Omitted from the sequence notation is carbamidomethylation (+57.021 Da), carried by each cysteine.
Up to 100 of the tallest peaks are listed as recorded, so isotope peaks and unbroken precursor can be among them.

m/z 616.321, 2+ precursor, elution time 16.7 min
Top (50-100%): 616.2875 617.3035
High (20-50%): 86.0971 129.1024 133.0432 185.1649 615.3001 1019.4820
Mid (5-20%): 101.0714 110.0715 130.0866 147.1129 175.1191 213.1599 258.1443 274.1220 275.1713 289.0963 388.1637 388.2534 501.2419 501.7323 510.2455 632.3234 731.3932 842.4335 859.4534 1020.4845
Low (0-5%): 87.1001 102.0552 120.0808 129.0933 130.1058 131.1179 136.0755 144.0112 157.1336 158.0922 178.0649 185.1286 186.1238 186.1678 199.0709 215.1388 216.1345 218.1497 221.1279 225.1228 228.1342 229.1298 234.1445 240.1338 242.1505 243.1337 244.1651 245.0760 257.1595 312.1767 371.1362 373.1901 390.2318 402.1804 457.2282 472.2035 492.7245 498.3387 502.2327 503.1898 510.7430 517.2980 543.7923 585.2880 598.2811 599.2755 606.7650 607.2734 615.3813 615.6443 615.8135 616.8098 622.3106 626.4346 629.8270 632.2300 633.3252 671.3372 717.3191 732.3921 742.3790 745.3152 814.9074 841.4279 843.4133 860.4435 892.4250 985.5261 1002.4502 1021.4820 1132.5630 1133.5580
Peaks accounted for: 147.1129 = y1, 275.1713 = y2, 388.2534 = y3, 517.2980 = y4, 632.3234 = y5, 731.3932 = y6, 859.4534 = y7, 1019.4820 = y8, 510.2455 = y8++, 1132.5630 = y9, 213.1599 = b2, 373.1901 = b3, 129.1024 = y1-H2O, 130.0866 = y1-NH3, 257.1595 = y2-H2O, 258.1443 = y2-NH3, 1002.4502 = y8-NH3, 501.7323 = y8-NH3++, 185.1649 = a2, 215.1388 = internal EI-CO, 225.1228 = internal EI-H2O, 228.1342 = internal QV, 242.1505 = internal IQ, 243.1337 = internal EI, 245.0760 = internal N(+0.98)E, 274.1220 = internal LC, 289.0963 = internal CQ, 388.1637 = internal CQV, 402.1804 = internal LCQ, 457.2282 = internal VN(+0.98)EI, 472.2035 = internal QVN(+0.98)E, 503.1898 = internal CQVN(+0.98), 86.0971 = immonium L/I, 101.0714 = immonium Q, 102.0552 = immonium E, 133.0432 = immonium C(cam), 87.1001 = immonium L/I 13C, 130.1058 = y1-H2O 13C, 186.1678 = a2 13C, 502.2327 = y8-NH3++ 13C, 510.7430 = y8++ 13C, 633.3252 = y5 13C, 732.3921 = y6 13C, 1020.4845 = y8 13C, 1021.4820 = y8 13C2, 1133.5580 = y9 13C
Peptide: VLCQVN(+0.98)EIQK
Reliability: very high, 99%
Chemical formula: C52H90N14O18S
Calculated monoisotopic mass: 1230.6278 Da
Backbone bonds with an ion: 9 of 9
Taxon: Homo sapiens
Precursor neutral mass: 1230.627 Da

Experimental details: The sample material stems from Homo sapiens. Sample conditions: run type: fraction series; strain: Hep3B; material: cells; health: hepatocellular carcinoma; method: Q Exactive, data-dependent LC-MS/MS; fraction: fraction 24. For these spectra the fragmentation method was HCD.